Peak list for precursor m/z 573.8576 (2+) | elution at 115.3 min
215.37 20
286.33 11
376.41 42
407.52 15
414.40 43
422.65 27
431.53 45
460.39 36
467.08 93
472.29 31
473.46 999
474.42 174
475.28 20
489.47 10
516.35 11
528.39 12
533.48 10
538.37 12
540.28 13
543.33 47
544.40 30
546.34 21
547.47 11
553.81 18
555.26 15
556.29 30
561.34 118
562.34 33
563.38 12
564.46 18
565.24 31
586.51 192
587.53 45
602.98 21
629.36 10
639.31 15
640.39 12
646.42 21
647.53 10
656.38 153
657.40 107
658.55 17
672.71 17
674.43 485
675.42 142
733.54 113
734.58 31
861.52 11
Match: TLAQFLPK(+229.16) (prob. 99%)
Modifications: a TMT 6/10/11-plex tag on K8
Molecular formula: C52[13C]4H92N11[15N]O13
Share of listed intensity explained: 81%
Bonds covered: 6 of 7
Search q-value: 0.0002
From protein: Adhesion G protein-coupled receptor E5 (Adgre5, Q9Z0M6)
Residues: 338-345
Measured neutral mass: 1145.701 Da
Interpreted peaks: y1 = 376.41; b4 = 414.40; y5++ = 431.53; y6++ = 467.08; y2 = 473.46; y2 isotope = 474.42; b5-H2O = 543.33; b5 = 561.34; b5 isotope = 562.34; y3 = 586.51; y3 isotope = 587.53; a6 = 646.42; b6-H2O = 656.38; b6 = 674.43; b6 isotope = 675.42; y4 = 733.54; y4 isotope = 734.58

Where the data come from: Sample source (organism): Mus musculus. Sample conditions: strain: C2C12; material: myoblast cells; treatment: APEX-galectin-1 proximity labeling; extract: streptavidin enrichment of biotinylated proteins. Digestion: trypsin. Instrument = Orbitrap Fusion; fragmentation = CID. MS2 resolution: low (0.5 m/z tolerance).